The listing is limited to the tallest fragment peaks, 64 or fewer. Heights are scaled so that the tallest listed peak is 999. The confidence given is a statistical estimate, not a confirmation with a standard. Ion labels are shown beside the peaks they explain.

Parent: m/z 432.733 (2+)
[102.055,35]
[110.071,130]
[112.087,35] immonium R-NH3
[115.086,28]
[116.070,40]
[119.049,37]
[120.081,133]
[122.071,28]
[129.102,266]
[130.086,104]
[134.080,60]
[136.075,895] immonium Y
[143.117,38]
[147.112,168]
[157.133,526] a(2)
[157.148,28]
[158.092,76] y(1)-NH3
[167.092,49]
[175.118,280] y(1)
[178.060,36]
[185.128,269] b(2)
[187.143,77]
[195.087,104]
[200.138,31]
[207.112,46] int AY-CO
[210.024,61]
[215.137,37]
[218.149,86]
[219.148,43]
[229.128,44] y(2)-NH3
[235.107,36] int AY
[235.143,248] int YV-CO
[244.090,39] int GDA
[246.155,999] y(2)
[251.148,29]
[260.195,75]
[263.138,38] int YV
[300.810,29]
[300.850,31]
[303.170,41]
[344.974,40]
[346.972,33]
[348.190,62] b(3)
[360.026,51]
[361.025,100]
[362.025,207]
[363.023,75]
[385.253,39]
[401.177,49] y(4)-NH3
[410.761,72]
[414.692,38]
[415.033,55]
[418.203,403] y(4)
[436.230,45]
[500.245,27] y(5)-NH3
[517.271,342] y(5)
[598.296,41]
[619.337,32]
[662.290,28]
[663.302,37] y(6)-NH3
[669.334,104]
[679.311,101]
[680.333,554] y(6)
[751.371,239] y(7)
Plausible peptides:
  LAYVGDAR [0.99]
PTMs: none
Molecular formula: C38H61N11O12
Theoretical neutral mass: 863.4501 Da
Share of listed intensity explained: 65%
Bond coverage: 6 of 7
Order not shown by the fragments: G5-D6

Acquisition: Peptides were produced with trypsin as the protease. Instrument: Q Exactive HF.